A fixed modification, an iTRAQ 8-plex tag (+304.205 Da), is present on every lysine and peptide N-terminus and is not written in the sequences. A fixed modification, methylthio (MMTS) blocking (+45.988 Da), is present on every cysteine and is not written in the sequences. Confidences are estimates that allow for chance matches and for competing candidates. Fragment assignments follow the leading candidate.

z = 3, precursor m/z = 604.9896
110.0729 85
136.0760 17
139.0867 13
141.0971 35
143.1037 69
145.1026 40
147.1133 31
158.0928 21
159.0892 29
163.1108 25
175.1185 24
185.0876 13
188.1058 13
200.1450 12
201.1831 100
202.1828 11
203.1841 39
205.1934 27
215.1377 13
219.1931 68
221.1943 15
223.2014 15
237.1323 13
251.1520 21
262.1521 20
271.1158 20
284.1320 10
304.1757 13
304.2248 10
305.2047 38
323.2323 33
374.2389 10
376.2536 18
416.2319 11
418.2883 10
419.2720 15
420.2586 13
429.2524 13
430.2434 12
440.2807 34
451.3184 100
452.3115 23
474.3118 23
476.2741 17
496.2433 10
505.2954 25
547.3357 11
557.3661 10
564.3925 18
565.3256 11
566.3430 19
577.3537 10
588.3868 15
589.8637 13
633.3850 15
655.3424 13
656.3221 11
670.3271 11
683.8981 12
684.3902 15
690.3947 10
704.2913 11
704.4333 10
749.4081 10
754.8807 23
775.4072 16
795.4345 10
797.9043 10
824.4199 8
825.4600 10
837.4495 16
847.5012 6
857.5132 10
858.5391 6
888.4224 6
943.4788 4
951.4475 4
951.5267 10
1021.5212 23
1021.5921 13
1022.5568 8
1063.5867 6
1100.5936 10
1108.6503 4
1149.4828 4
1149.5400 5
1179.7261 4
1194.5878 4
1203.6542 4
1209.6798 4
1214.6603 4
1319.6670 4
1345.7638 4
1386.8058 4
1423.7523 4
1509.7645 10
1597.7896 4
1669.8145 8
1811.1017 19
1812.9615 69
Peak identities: 158.0928 y1-NH3 | 175.1185 y1 | 262.1521 y2 | 376.2536 b1 | 474.3118 y4 | 505.2954 b2 | 670.3271 b9^2 | 775.4072 b4-NH3 | 837.4495 y7 | 1021.5212 y9 | 1812.9615 parent
Suggested sequence: AEMRPSFSELVSR
ID confidence: 0.90
Monoisotopic mass: 1811.9507 Da | Explained intensity: 15% | Bond coverage: 7 of 12 | Organism: Homo sapiens | Observed mass: 1811.947 Da | Order not shown by the fragments: M3-R4, P5-S6, F7-E9, L10-V11

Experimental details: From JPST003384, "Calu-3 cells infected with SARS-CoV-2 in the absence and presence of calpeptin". This one is from Homo sapiens. Recorded for this sample: strain: Calu-3; material: cells. The sample was digested using trypsin. Source instrument: TripleTOF 5600.